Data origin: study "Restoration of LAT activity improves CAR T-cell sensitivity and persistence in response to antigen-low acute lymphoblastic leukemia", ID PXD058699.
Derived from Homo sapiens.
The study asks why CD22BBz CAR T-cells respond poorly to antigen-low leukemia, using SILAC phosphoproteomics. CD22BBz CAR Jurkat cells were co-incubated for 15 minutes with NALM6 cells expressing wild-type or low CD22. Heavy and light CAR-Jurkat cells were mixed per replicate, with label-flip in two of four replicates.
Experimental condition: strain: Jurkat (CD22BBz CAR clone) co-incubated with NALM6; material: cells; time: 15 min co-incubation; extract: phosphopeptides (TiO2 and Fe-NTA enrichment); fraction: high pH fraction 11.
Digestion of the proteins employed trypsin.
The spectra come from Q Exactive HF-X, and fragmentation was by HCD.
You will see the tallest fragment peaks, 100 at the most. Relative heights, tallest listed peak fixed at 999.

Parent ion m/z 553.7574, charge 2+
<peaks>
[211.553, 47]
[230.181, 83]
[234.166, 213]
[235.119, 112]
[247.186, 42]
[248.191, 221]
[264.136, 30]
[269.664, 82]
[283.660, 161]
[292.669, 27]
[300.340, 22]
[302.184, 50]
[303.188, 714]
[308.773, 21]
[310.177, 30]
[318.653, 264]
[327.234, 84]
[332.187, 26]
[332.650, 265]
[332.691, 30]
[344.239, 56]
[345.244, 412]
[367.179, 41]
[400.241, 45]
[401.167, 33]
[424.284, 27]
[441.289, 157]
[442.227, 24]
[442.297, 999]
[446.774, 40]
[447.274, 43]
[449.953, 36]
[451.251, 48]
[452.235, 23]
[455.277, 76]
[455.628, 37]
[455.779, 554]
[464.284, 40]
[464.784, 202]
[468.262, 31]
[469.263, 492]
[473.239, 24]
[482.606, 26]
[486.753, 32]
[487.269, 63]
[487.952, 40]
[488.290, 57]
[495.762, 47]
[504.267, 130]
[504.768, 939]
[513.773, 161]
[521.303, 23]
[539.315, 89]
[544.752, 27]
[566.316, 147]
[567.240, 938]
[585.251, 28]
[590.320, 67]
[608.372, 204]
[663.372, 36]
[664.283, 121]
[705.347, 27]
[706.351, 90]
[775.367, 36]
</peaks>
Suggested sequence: R[+6.0201]AS[+79.9663]PS[+79.9663]PPPK[+4.0251]
Match confidence: 0.99
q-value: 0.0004
Source protein: Serine/arginine repetitive matrix protein 1 (SRRM1, Q8IYB3)
Residues: 624-632
Peak annotations:
442.297: y4
504.768: precursor-H3PO4++
567.240: b5-H3PO4
303.188: b3-H3PO4
345.244: y3
332.650: b6-H3PO4++
248.191: y2
234.166: b2
608.372: y6-H3PO4
706.351: y6
327.234: y3-H2O
230.181: y2-H2O
400.241: b4-H3PO4
775.367: y7-H3PO4
401.167: b3
544.752: precursor-H2O++
424.284: y4-H2O